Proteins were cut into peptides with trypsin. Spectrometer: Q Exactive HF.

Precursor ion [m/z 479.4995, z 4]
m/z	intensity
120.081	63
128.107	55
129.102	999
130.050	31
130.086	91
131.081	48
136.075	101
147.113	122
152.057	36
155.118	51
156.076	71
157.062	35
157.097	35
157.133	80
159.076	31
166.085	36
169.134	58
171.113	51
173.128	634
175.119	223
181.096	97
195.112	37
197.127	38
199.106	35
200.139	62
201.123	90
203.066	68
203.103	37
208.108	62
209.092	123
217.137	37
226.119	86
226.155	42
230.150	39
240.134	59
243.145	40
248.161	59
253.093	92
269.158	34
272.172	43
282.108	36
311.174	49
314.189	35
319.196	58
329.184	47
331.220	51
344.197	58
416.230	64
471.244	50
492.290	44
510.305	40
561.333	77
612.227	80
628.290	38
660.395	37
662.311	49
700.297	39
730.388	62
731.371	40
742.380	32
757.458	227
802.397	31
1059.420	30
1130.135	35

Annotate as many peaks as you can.
129.102 is y1-H2O; 130.086 is y1-NH3; 147.113 is y1; 173.128 is a2; 201.123 is b2; 230.150 is y2-H2O; 248.161 is y2; 311.174 is b3-H2O; 319.196 is y3; 329.184 is b3; 510.305 is int(PVNKA); 561.333 is y5; 628.290 is b6; 660.395 is y6; 757.458 is y7

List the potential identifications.
TVQPSDSDAKEPVNKATK
Match confidence: near certain

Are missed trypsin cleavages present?
Cleavage did not occur after K10 and K15; the total is 2.

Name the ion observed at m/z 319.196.
m/z 319.196 is due to y3, that is, the last 3 residues (ATK), charge 1+.